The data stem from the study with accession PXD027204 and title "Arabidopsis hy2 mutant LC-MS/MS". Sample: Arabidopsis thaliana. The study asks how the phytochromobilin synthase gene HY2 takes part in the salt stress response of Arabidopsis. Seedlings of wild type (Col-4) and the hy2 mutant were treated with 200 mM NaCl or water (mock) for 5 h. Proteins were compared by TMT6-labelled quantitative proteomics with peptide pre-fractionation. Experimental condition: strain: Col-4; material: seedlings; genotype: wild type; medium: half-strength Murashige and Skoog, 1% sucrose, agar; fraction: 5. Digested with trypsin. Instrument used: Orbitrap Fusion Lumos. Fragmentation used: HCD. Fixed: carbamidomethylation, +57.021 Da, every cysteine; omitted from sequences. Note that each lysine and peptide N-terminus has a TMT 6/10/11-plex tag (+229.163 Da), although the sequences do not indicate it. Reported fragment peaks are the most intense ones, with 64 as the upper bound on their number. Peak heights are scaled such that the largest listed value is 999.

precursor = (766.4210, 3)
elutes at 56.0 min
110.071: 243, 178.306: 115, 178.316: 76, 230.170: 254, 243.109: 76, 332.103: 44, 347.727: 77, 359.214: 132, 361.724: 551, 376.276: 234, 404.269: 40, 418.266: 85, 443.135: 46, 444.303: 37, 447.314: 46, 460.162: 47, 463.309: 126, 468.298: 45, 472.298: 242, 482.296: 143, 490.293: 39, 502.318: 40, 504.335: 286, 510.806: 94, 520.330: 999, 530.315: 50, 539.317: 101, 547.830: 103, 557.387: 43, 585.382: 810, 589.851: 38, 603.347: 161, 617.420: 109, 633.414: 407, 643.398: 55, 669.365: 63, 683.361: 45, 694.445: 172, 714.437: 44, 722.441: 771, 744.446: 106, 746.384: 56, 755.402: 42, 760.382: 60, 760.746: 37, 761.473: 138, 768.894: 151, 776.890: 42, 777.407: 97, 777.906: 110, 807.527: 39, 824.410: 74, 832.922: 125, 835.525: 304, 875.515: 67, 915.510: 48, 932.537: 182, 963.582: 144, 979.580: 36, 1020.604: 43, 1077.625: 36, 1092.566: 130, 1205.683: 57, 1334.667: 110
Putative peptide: EILHIQGGQCGNQIGSK
Posterior probability: 99%
Modified residues: only the fixed ones; Elemental formula: C92[13C]8H167N27[15N]2O30S; Calculated mass: 2296.2363 Da; Precursor mass error: +2.1 ppm; Explained intensity: 83%; Bond coverage: 16 of 16; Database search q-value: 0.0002
Peak identities: 520.33 -> y3, 585.38 -> b3, 722.44 -> b4, 361.72 -> b4^2, 633.41 -> y4, 835.53 -> b5, 230.17 -> whole tag, 110.07 -> imm. H, 472.30 -> b2, 376.28 -> y1, 932.54 -> y7, 694.45 -> a4, 603.35 -> b9^2, 768.89 -> b12^2, 963.58 -> b6, 482.30 -> b6^2, 761.47 -> y5, 359.21 -> b1, 1092.57 -> y8, 463.31 -> y2, 832.92 -> b13^2, 1334.67 -> y11, 744.45 -> y5-NH3, 539.32 -> b8^2, 510.81 -> b7^2, 418.27 -> b5^2, 243.11 -> int NQ, 824.41 -> b13-NH3^2, 875.52 -> y6, 760.38 -> b12-NH3^2, 1205.68 -> b9, 530.32 -> b8-H2O^2, 915.51 -> y7-NH3, 460.16 -> int QCGN, 683.36 -> b10^2, 332.10 -> int CGN, 1020.60 -> b7, 557.39 -> a3, 502.32 -> y3-H2O, 807.53 -> a5, 760.75 -> precursor-NH3^3, 444.30 -> a2, 1077.63 -> b8